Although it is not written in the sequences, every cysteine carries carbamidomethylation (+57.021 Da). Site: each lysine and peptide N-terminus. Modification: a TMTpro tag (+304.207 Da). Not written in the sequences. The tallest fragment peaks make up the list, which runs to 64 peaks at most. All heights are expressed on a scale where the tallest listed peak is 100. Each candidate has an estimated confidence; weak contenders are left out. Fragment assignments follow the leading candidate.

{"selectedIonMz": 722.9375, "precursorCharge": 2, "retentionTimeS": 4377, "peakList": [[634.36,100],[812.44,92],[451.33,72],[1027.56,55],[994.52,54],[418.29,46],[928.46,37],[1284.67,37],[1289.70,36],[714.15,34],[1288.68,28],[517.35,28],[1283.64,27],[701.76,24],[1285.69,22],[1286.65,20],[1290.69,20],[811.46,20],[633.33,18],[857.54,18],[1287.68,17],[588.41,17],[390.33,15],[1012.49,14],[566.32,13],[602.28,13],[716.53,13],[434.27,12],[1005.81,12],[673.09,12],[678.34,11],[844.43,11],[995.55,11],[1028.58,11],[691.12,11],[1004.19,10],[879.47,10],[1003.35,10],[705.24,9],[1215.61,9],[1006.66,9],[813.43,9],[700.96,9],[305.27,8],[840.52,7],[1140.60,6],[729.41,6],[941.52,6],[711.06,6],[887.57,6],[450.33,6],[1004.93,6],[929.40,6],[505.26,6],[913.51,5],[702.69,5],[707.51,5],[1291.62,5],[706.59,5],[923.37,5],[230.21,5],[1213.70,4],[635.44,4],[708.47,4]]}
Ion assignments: y1 +K 451.33 | y2 +D 566.32 | y3 +Y 729.41 | y4 +Q 857.54 | y5 +A 928.46 | y6 +V 1027.56 | b1 +I 418.29 | b2 +V 517.35 | b3 +A 588.41 | b4 +Q 716.53 | b5 +Y 879.47 | b6 +D 994.52 | y1-NH3 434.27 | y4-NH3 840.52 | y6-H2O^2+ 505.26 | a1 390.33 | prec-H2O^2+ 714.15 | y5 iso1 929.40 | b6 iso1 995.55 | y6 iso1 1028.58
Assignment: IVAQYDK, probability 99%
PTMs: only the fixed ones
Calculated mass: 1443.8583 Da
Error: +1.5 ppm
Share of listed intensity explained: 40%
Bonds covered: 6 of 6
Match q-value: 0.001
Neutral mass: 1443.860 Da

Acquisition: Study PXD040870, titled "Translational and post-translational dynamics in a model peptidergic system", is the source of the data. The sample derives from Rattus norvegicus. The enzyme used for digestion was trypsin. Note that the data were acquired on Orbitrap Fusion Lumos with CID fragmentation. Fragment tolerance: 0.5 m/z.